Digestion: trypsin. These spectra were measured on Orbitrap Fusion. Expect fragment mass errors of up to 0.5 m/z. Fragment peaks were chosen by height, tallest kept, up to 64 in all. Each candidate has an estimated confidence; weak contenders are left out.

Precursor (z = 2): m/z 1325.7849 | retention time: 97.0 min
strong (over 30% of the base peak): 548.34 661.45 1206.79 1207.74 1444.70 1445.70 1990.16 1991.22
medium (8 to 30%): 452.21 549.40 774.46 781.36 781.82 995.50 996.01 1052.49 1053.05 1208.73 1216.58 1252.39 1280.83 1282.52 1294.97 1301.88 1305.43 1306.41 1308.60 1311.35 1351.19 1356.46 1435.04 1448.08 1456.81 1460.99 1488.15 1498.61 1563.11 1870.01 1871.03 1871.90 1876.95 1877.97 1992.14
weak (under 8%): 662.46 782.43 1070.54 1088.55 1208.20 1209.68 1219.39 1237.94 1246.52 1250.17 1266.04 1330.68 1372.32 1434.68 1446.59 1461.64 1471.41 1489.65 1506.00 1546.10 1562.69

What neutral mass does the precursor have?
2649.555 Da, found by subtracting 1.00728 from the m/z and multiplying the difference by 2.

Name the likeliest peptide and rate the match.
(+304.21)-FSIEGSYQLDK(+304.21)ILPK(+304.21) - 99%

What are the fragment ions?
548.34 y2; 1444.70 b10; 1990.16 b12; 1206.79 y5; 1445.70 b10 isotope; 1991.22 b12 isotope; 1207.74 y5 isotope; 661.45 y3; 549.40 y2 isotope; 1216.58 b8; 781.36 b4; 1877.97 b11 isotope; 995.50 b12 2+; 1876.95 b11; 1870.01 y11; 774.46 y4; 1563.11 y8; 1435.04 y7; 452.21 b1; 1088.55 b7; 1546.10 y8-NH3; 1070.54 b7-H2O; 662.46 y3 isotope

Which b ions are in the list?
b1, b4, b7, b8, b10, b11 and b12.

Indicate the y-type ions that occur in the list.
y2, y3, y4, y5, y7, y8 and y11.

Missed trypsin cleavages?
Cleavage did not occur after K11; the total is 1.